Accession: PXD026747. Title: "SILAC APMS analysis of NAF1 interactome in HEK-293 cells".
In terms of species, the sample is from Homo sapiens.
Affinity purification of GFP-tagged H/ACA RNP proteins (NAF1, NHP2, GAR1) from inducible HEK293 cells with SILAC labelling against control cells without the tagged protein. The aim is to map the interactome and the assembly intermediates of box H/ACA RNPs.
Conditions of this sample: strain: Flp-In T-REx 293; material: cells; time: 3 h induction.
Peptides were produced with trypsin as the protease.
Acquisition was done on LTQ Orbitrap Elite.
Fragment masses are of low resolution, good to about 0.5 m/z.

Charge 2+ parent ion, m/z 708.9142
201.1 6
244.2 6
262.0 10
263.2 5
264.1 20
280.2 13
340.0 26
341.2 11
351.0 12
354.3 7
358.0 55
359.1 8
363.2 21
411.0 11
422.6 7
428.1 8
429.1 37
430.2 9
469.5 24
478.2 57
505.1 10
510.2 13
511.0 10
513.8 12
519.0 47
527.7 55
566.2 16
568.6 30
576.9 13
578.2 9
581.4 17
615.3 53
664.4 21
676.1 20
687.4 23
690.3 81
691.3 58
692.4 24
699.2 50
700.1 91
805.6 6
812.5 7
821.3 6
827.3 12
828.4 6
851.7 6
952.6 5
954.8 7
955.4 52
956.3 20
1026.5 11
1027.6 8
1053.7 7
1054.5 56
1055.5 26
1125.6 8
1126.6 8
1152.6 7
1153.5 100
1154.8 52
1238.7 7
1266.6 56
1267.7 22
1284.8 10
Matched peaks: 363.2: y3, 952.6: y8, 1153.5: y10, 566.2: b5, 827.3: b7, 955.4: b8, 478.2: b8^2+, 1054.5: b9, 527.7: b9^2+, 1266.6: b11, 687.4: y6-NH3, 1026.5: a9, 1125.6: a10, 1238.7: a11, 264.1: b2 or y2, 700.1: parent-H2O^2+, 828.4: b7 isotope, 956.3: b8 isotope, 1055.5: b9 isotope, 1267.7: b11 isotope
Putative IDs:
#1 R(+6)TNSTFNQVVLK(+4), probability 0.99
Backbone bonds with an ion: 7 of 11; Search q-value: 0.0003; Source protein: Large ribosomal subunit protein eL18 (RPL18, Q07020); Location: 38-49; Measured neutral mass: 1415.814 Da; Order not shown by the fragments: R1-T2, N3-S4, F6-N7, V10-L11